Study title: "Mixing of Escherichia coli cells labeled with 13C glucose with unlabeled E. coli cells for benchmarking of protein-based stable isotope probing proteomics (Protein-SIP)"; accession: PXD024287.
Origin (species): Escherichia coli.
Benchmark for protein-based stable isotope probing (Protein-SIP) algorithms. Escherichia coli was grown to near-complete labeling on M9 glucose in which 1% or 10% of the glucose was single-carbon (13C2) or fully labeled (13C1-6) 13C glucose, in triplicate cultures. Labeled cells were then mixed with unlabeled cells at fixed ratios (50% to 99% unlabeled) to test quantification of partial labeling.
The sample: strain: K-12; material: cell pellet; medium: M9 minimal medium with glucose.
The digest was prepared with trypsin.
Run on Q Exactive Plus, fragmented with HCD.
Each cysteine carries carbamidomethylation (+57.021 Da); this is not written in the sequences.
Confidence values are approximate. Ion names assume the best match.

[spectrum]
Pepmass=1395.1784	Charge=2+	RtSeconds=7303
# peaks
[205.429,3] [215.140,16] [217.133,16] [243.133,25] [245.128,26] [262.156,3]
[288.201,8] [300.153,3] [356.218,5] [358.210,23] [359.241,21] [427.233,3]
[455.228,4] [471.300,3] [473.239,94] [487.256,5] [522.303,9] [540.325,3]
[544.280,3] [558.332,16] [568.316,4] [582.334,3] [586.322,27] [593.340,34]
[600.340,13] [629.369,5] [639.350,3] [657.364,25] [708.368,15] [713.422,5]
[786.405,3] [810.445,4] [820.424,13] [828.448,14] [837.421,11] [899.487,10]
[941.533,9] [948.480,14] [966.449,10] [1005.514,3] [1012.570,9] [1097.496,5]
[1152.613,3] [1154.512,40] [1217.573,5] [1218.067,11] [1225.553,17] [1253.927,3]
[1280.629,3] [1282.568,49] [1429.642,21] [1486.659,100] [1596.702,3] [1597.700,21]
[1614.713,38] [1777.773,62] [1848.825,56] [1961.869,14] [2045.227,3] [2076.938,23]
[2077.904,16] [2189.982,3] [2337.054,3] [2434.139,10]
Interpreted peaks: y2 +IR (288.201), y3 +A (359.241), y4 +Y (522.303), y5 +A (593.340), y6 +D (708.368), y7 +E (837.421), y8 +E (966.449), y9 +M (1097.496), y10 +G (1154.512), y11 +A (1225.553), y12 +G (1282.568), y13 +F (1429.642), y14 +G (1486.659), y15 +Q (1614.713), y16 +Y (1777.773), y17 +A (1848.825), y19 +DI (2076.938), y20 +L (2189.982), y21 +F (2337.054), y22 +P (2434.139), y22(2+) (1217.573), b2 +EL (243.133), b3 +I (356.218), b5 +PF (600.340), b6 +L (713.422), b7 +D (828.448), b8 +I (941.533), b9 +A (1012.570), y15-H2O (1596.702), y15-NH3 (1597.700), b5-H2O (582.334), b7-H2O (810.445), a2 (215.140), int(PF-CO) (217.133), int(PF) (245.128), int(DIA) (300.153), int(IPF) (358.210), int(PFLD) (473.239), int(PFLDI) (586.322), int(PFLDIA) (657.364), y22(2+)+i (1218.067)
Best match: ELIPFLDIAYQGFGAGMEEDAYAIR 99%
Formula: C128H189N29O39S
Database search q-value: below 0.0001
Source protein: Aromatic-amino-acid aminotransferase (tyrB, P04693)
Residues: 206-230
Residues the ladder does not order: E1-L2, I24-R25